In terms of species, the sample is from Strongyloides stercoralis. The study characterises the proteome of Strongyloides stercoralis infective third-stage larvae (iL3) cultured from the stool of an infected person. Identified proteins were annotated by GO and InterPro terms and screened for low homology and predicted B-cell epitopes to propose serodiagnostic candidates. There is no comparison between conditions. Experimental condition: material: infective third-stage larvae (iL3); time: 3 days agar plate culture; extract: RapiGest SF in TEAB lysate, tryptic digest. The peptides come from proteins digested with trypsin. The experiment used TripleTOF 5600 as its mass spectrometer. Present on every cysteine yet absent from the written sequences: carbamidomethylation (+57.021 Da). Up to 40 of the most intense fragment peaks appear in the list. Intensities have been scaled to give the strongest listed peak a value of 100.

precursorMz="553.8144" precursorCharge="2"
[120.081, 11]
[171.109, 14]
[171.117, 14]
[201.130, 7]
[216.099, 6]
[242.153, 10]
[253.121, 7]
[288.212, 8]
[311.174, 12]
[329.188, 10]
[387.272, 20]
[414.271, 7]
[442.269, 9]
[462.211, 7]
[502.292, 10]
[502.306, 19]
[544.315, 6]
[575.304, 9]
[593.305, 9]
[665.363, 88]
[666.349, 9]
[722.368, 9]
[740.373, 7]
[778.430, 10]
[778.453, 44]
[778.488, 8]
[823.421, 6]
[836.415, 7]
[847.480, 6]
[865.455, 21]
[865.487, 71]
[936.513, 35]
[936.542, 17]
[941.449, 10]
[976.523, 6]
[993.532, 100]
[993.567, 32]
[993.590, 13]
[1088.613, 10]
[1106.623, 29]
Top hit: LGASLYDVIR
Chance of being right: 99%
Other possibilities: none
PTMs: none | Chemical formula: C50H83N13O15 | Calculated mass: 1105.6132 Da | Error: +1.0 ppm | Intensity explained: 63% | Bonds covered: 7 of 9 | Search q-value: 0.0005 | Measured neutral mass: 1105.614 Da
Peak identities: int. GAS at 216.099 | b3 at 242.153 | b4-18 at 311.174 | b4 at 329.188 | y3 at 387.272 | a5 at 414.271 | b5 at 442.269 | y4 at 502.292 | y5 at 665.363 | y6 at 778.453 | y7-18 at 847.480 | y7 at 865.487 | y8 at 936.513 | y9-17 at 976.523 | y9 at 993.532 | precursor at 1106.623